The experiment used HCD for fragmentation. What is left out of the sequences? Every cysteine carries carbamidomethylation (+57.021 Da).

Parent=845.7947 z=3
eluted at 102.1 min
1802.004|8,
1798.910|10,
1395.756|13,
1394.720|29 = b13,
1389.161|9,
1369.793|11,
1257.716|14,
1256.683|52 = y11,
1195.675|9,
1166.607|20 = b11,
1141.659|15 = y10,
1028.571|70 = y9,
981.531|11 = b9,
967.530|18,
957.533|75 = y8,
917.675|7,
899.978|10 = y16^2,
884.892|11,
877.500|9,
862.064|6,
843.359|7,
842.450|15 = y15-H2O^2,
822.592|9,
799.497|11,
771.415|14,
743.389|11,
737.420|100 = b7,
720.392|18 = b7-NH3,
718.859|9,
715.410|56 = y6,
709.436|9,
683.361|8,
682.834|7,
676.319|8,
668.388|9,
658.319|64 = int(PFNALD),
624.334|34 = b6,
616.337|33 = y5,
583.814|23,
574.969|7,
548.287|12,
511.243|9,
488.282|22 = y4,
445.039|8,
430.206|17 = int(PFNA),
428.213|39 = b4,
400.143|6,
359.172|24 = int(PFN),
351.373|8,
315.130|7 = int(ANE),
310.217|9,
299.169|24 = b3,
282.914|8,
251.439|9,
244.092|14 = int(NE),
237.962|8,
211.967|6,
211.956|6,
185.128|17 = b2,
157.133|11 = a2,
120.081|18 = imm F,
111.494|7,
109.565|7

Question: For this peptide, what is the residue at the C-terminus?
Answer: Lysine, written K.

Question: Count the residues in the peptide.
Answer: 23 amino acid residues.

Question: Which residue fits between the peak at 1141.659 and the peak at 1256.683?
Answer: Observed 115.024, residue mass 115.027, matched to aspartate (D).

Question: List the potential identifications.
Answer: IANEPVLPFNALDIALEVQNNLK (firm, 99%)

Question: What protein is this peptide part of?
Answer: Inactive N-acetylated-alpha-linked acidic dipeptidase-like protein 2 (NAALADL2, Q58DX5), residues 641 to 663.